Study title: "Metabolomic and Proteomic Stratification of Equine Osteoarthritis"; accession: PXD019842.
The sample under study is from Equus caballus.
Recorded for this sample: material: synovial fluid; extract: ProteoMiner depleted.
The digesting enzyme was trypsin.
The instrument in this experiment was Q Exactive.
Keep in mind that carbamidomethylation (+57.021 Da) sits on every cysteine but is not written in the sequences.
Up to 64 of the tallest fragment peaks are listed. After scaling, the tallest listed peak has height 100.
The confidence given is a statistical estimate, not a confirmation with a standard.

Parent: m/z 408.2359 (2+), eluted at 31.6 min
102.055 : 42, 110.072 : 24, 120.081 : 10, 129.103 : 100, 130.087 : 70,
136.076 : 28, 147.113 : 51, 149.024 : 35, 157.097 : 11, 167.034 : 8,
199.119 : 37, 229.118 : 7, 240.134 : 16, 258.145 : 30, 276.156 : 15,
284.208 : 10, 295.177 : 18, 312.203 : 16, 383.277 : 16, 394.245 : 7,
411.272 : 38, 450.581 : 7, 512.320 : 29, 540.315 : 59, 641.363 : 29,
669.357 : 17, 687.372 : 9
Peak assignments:
* 129.10 = y1-18
* 130.09 = y1-17
* 540.32 = b5
* 147.11 = y1
* 102.06 = imm(E)
* 258.15 = y2-18
* 512.32 = a5
* 641.36 = a6
* 669.36 = b6
* 276.16 = y2
* 687.37 = y6
Sequences that fit:
1. KPKADEK, medium
Precursor neutral mass: 814.457 Da